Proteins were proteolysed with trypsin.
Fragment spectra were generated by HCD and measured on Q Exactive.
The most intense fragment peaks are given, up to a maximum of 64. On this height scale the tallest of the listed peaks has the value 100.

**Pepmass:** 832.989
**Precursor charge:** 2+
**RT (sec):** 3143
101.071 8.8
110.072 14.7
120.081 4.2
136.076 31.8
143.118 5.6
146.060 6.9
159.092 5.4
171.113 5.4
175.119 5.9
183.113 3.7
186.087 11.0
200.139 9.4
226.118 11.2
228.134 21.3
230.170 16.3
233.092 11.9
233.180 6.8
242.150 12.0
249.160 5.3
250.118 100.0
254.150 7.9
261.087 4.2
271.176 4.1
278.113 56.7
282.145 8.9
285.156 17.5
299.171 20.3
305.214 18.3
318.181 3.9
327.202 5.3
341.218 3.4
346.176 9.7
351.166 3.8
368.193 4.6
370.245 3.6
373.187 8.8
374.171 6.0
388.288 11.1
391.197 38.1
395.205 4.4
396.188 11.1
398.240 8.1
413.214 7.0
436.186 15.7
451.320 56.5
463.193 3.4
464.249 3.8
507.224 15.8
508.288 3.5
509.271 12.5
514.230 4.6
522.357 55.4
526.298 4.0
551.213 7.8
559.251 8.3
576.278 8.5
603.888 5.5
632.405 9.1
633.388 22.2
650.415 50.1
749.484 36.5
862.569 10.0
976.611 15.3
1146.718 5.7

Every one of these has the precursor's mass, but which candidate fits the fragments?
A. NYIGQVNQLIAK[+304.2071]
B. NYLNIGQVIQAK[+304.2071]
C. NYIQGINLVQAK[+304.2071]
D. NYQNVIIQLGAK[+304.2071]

Choose C, NYIQGINLVQAK[+304.2071]. How many b and y ions does each candidate match? 5 for A, 6 for B, 10 for C and 3 for D.

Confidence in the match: 0.99
Identified fragments: 101.071 is immonium Q | 136.076 is immonium Y | 143.118 is internal GI-CO | 171.113 is internal GI | 186.087 is internal QG | 200.139 is internal IN-CO | 228.134 is internal IN | 242.150 is internal IQ | 250.118 is a2 | 261.087 is b2-NH3 | 278.113 is b2 | 285.156 is internal GIN | 299.171 is internal IQG | 305.214 is intact tag | 327.202 is internal NLV | 341.218 is internal INL | 373.187 is b3-H2O | 374.171 is b3-NH3 | 391.197 is b3 | 398.240 is internal GINL | 413.214 is internal QGIN | 451.320 is y1 | 522.357 is y2 | 559.251 is b5-NH3 | 576.278 is b5 | 632.405 is y3-H2O | 633.388 is y3-NH3 | 650.415 is y3 | 749.484 is y4 | 862.569 is y5 | 976.611 is y6 | 1146.718 is y8